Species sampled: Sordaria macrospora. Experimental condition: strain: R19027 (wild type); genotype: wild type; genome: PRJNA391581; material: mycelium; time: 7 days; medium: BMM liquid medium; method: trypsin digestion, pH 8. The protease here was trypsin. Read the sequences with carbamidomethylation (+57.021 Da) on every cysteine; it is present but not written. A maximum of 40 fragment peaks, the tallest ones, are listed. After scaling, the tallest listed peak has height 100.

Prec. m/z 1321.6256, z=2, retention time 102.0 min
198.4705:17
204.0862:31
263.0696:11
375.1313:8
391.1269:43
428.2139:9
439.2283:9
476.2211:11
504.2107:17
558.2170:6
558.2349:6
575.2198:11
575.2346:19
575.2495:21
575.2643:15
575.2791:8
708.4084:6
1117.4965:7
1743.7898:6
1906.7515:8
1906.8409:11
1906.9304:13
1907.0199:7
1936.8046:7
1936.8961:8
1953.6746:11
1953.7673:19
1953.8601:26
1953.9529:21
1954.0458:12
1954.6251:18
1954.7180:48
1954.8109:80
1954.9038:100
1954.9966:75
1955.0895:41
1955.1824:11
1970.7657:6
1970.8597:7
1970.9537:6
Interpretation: M[+15.9949]DQIAIPDFAQGAMENWGLVTYR, probability 90%
Molecular formula: C117H176N30O36S2
Monoisotopic mass: 2641.2305 Da
Error: +2.3 ppm
Share of listed intensity explained: 30%
Order not fixed by the main ion series: M1-D2, P7-W17, G18-V20, T21-R23
What each peak is:
- b2, 263.0696
- MEN internal, 375.1313
- b3, 391.1269
- DQIA internal, 428.2139
- y3, 439.2283
- b4, 504.2107
- b5-NH3, 558.2170
- b5, 575.2495
- y6, 708.4084
- y17-H2O, 1936.8961
- y17, 1954.9038